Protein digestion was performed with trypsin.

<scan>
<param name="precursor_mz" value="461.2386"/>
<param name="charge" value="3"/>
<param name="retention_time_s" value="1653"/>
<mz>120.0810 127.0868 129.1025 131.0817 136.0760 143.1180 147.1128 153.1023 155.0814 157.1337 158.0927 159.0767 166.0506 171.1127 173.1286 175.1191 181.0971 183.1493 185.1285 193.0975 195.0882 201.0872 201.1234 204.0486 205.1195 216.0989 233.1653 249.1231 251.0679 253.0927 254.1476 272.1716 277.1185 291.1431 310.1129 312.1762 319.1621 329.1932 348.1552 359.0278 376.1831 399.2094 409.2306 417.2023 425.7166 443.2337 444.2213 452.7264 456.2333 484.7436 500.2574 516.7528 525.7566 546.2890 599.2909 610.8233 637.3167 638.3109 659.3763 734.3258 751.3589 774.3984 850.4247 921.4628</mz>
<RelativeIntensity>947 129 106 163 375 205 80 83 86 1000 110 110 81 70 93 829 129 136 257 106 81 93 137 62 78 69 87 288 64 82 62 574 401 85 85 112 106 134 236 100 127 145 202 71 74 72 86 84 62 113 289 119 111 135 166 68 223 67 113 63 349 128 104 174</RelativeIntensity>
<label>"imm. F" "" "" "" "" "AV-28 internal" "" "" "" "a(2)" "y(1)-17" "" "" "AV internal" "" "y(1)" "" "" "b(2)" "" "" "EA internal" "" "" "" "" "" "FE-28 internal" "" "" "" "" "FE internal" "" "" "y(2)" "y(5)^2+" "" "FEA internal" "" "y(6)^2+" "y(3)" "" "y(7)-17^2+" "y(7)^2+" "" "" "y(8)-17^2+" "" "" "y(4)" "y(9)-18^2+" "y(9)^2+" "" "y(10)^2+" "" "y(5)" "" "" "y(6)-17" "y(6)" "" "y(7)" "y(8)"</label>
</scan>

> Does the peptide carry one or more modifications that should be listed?
No.

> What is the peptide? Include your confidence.
ALFEAVNHTSHR
Certainty: 99%